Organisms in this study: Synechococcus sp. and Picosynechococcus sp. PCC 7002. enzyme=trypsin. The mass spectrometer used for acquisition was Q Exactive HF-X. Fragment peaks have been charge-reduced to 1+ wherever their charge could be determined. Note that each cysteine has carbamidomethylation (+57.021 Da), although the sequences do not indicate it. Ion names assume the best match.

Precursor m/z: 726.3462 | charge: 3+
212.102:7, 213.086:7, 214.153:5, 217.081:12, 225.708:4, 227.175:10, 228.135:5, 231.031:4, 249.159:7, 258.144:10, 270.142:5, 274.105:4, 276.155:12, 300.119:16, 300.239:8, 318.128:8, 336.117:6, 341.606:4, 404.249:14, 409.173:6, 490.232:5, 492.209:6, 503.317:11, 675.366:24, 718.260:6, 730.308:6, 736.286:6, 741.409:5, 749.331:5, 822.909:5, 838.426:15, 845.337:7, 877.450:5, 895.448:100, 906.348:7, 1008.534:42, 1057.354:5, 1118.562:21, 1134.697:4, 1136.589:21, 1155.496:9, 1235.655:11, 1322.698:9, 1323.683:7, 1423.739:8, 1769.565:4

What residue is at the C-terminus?
Lysine, written K.

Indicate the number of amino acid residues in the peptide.
Its length is 20 residues.

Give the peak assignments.
y2 = 276.155, y3 = 404.249, y4 = 503.317, y6 = 675.366, y7 = 838.426, y8 = 895.448, y9 = 1008.534, y10 = 1136.589, y11 = 1235.655, y12 = 1322.698, y13 = 1423.739, b3 = 318.128, y2-H2O = 258.144, b3-H2O = 300.119, internal SE = 217.081, internal VQ = 228.135, internal DGY = 336.117, internal GYTS = 409.173

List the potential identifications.
TSETDGYTSVQIGYGDVKEK
Probability correct: 99%
Next best: none close